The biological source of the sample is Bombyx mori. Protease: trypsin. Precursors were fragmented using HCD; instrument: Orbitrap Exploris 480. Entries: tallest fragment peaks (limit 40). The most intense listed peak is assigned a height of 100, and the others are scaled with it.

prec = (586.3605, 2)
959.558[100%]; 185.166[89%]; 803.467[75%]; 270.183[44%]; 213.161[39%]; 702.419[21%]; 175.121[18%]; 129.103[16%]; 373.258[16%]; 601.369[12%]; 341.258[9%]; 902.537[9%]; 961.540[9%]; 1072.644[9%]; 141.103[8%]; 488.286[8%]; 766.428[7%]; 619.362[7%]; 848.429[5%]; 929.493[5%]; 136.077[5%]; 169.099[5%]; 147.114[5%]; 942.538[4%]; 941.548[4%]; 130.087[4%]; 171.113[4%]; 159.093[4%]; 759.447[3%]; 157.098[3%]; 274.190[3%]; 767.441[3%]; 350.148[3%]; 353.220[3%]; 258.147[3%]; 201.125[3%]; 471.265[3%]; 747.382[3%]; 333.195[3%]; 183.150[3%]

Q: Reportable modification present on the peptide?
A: Nope.

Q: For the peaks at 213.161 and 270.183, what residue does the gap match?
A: Gap: 57.022 | Match: glycine (G) | Residue mass: 57.021

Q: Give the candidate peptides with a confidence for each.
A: VLGVTTLDVVR [99%]

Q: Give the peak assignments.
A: GV-CO internal 129.103, GV internal 157.098, LG internal 171.113, y1+ 175.121, a2+ 185.166, VT internal 201.125, b2+ 213.161, GVT internal 258.147, b3+ 270.183, y2+ 274.190, y3+ 373.258, y4-NH3+ 471.265, y4+ 488.286, y5+ 601.369, y6+ 702.419, y7+ 803.467, y8+ 902.537, y9-H2O+ 941.548, y9-NH3+ 942.538, y9+ 959.558, y10+ 1072.644

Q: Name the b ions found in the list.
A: b2 and b3.